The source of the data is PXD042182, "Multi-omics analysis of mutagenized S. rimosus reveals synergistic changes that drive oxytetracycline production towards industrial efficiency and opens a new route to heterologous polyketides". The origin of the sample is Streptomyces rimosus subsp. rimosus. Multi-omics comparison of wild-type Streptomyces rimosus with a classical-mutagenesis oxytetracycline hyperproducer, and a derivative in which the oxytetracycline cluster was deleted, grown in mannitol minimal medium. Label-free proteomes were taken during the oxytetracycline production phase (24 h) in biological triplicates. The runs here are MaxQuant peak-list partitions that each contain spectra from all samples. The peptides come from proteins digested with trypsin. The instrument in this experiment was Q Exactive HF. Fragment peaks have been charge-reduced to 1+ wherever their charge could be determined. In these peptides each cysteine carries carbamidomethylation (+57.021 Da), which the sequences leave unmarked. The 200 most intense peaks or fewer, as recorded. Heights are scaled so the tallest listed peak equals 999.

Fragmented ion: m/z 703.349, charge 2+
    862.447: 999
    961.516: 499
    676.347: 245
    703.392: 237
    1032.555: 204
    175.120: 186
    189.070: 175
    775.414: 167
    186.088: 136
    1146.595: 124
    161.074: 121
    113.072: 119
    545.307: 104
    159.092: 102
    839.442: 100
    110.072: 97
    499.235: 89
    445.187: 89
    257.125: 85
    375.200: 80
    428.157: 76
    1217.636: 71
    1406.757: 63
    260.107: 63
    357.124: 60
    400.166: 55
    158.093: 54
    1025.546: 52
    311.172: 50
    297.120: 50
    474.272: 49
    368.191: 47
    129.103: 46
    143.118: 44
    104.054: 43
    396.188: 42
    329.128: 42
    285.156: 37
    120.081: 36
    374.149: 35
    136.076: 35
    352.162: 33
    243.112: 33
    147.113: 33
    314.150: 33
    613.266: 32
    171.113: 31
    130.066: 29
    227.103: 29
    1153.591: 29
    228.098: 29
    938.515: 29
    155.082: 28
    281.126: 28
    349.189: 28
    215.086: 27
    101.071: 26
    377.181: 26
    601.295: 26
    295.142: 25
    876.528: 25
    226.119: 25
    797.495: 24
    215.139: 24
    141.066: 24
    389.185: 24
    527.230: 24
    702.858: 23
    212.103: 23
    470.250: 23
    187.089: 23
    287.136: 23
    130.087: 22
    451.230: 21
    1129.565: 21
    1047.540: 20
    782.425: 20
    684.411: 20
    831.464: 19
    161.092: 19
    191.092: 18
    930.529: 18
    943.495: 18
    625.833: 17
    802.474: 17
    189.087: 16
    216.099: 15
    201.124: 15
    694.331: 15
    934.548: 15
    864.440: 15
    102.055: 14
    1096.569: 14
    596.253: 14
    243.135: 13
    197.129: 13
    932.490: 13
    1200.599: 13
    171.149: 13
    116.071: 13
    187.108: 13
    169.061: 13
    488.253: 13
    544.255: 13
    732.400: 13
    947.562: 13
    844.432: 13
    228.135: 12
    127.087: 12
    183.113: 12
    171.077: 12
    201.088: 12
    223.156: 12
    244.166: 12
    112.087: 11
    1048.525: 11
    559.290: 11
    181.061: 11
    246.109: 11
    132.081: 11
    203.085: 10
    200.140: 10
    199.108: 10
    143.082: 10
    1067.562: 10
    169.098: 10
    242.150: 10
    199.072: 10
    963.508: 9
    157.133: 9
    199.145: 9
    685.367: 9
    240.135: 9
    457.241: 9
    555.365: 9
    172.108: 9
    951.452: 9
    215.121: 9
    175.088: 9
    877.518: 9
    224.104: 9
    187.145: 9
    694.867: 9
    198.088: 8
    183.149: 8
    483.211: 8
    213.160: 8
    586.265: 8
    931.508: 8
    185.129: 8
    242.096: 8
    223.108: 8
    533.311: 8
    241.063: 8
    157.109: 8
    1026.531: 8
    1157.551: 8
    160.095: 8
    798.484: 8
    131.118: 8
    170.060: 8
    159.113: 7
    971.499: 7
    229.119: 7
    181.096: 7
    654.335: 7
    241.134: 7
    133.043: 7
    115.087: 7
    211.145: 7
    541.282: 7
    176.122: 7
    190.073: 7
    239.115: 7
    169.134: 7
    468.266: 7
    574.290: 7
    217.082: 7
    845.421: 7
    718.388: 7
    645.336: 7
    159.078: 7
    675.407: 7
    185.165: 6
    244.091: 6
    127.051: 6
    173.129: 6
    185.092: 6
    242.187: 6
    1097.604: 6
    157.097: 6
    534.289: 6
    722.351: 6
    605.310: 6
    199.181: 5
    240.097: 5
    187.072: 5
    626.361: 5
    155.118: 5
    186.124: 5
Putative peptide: GMANAVSVMAVAER
Confidence: 99%
Mods: none | Molecular formula: C57H100N18O19S2 | Monoisotopic mass: 1404.6854 Da | Cleavages seen: 11 of 13 | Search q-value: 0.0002 | Protein: Fructose-1,6-bisphosphatase (glpX, A0ABY3YZG8) | Measured neutral mass: 1404.683 Da | Order not fixed by the main ion series: G1-M2, A12-E13
What each peak is: 175.120 -> y_1, 375.200 -> y_3, 474.272 -> y_4, 545.307 -> y_5, 676.347 -> y_6, 775.414 -> y_7, 862.447 -> y_8, 961.516 -> y_9, 1032.555 -> y_10, 1146.595 -> y_11, 1217.636 -> y_12, 189.070 -> b_2, 260.107 -> b_3, 374.149 -> b_4, 445.187 -> b_5, 544.255 -> b_6, 157.109 -> y_1-18, 158.093 -> y_1-17, 287.136 -> y_2-17, 457.241 -> y_4-17, 844.432 -> y_8-18, 845.421 -> y_8-17, 1129.565 -> y_11-17, 1200.599 -> y_12-17, 242.096 -> b_3-18, 357.124 -> b_4-17, 428.157 -> b_5-17, 527.230 -> b_6-17, 161.074 -> a_2, 143.118 -> internal AV-28, 159.113 -> internal VS-28, 169.098 -> internal VS-18, 171.113 -> internal AV, 186.088 -> internal AN, 187.108 -> internal VS, 201.088 -> internal AE, 203.085 -> internal MA, 242.150 -> internal AVA, 257.125 -> internal ANA, 285.156 -> internal NAV, 389.185 -> internal SVMA, 102.055 -> Imm-E, 104.054 -> Imm-M, 112.087 -> Imm-R-17, 176.122 -> y_1 M+1, 187.089 -> internal AN M+1, 190.073 -> b_2 M+1